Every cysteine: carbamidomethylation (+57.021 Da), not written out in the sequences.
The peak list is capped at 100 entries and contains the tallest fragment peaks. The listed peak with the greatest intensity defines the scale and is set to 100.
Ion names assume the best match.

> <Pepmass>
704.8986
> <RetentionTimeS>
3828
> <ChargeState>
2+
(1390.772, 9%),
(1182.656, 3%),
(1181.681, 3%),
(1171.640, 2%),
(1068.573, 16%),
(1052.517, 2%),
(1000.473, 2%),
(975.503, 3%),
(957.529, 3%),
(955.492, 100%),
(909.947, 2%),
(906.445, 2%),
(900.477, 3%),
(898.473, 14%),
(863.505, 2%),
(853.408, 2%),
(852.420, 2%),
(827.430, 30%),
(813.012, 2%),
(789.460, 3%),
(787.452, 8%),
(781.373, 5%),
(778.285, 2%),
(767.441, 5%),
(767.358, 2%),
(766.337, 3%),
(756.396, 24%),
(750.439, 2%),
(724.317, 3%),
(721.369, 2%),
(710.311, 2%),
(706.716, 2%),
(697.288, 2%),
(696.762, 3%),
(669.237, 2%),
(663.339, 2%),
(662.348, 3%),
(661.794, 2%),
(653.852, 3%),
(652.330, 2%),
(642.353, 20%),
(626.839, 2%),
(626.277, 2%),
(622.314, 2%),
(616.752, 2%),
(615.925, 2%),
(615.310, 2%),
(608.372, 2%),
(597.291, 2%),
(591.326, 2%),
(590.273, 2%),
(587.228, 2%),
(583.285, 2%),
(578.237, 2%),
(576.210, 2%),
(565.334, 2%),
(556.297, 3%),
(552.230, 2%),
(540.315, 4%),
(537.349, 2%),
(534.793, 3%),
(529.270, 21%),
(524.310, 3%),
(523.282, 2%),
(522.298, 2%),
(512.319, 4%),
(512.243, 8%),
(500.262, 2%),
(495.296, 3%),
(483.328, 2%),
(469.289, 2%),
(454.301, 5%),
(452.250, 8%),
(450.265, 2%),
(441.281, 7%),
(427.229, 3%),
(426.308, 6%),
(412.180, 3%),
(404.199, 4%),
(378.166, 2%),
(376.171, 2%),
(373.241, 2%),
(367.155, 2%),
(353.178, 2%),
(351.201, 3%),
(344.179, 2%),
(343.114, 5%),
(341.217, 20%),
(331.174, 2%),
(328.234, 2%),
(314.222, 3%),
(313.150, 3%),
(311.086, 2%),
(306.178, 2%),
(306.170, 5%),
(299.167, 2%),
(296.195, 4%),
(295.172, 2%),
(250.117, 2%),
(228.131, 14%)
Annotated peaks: 529.270 is y5; 642.353 is y6; 756.396 is y7; 827.430 is y8; 898.473 is y9; 955.492 is y10; 1068.573 is y11; 534.793 is y11++; 591.326 is y12++; 228.131 is b2; 341.217 is b3; 454.301 is b4; 767.441 is b8; 512.243 is y5-NH3; 565.334 is b6-NH3; 863.505 is b9-NH3; 426.308 is a4; 299.167 is int ANL
Leading candidate: INILGAANLPAGER
Match probability: 0.99
Calculated monoisotopic mass: 1407.7834 Da | Matched intensity: 56% | Cleavages seen: 8 of 13 | Order not shown by the fragments: I1-N2, P10-R14

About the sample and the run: The peptides result from digestion with trypsin. MS instrument: timsTOF Pro.